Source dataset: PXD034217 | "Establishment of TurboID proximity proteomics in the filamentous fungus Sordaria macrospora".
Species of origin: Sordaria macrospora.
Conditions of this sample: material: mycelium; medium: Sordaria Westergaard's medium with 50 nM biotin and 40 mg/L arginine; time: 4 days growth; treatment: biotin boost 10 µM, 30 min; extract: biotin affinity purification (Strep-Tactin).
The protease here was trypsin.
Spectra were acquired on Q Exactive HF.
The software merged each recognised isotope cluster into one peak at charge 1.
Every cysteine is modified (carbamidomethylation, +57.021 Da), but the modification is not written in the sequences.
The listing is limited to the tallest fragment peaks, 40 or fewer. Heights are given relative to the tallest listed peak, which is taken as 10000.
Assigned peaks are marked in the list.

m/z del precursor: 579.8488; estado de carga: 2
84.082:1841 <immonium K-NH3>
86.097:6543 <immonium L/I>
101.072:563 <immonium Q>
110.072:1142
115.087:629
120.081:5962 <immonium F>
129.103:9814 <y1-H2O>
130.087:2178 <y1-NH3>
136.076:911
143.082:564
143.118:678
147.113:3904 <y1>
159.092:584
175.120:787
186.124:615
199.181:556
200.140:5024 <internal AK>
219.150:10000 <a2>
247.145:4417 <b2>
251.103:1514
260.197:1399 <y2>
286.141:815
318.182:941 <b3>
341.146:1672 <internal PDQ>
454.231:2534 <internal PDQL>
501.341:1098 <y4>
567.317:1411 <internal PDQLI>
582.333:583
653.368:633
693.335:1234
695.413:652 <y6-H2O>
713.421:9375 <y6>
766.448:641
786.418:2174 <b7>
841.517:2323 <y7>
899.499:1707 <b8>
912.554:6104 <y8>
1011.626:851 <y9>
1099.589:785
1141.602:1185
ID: FVAKPDQLIK
Posterior probability: 99%
Mods: none
Molecular formula: C55H91N13O14
Calculated monoisotopic mass: 1157.6808 Da
Precursor mass error: +1.9 ppm
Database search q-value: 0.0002
Observed mass: 1157.683 Da
Stretches of unproven order: P5-D6